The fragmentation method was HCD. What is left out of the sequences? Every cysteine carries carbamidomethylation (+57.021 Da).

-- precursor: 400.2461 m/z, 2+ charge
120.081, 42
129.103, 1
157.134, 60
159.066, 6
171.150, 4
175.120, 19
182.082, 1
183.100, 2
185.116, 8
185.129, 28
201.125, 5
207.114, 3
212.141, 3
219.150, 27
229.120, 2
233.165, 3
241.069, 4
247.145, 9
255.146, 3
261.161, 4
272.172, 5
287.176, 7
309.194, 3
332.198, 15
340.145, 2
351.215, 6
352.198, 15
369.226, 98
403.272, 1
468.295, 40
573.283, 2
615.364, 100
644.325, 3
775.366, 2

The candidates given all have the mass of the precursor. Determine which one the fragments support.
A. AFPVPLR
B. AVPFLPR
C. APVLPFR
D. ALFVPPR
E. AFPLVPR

Which one? D, ALFVPPR.

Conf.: very high
Peak assignments:
ion	m/z
immonium F	120.081
a2	157.134
y1	175.120
b2	185.129
int(FV-CO)	219.150
int(LF-CO)	233.165
int(FV)	247.145
y2-NH3	255.146
int(LF)	261.161
y2	272.172
b3	332.198
y3-H2O	351.215
y3-NH3	352.198
y3	369.226
y4	468.295
y5	615.364